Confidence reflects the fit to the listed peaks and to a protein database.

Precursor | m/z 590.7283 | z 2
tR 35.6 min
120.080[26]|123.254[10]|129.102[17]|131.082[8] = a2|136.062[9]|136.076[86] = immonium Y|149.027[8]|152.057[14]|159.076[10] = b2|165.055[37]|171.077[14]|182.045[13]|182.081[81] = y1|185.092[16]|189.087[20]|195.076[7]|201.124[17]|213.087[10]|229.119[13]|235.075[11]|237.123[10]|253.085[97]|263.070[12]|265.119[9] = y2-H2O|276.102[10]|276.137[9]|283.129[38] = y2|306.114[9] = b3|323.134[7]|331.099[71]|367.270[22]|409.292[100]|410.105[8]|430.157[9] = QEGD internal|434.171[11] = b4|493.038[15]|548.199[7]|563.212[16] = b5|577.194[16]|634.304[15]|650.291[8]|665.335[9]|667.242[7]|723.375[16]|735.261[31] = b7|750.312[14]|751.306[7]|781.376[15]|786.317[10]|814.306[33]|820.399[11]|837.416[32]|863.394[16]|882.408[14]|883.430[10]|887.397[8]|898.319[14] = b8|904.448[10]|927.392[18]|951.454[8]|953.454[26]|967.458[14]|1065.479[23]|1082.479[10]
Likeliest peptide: SAM[+15.9949]QEGDYTY
Confidence: 0.99
Mods: oxidation on M3 | Chemical formula: C49H69N11O21S | Mass error: +2.6 ppm | Cleavages seen: 7 of 9 | Species: Homo sapiens

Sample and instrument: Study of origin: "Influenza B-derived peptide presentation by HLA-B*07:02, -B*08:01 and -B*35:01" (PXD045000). The sample originates from Homo sapiens. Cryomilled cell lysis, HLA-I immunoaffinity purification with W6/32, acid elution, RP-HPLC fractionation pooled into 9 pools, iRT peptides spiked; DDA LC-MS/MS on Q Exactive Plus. The peptides under study were measured in the absence of a protease digestion step.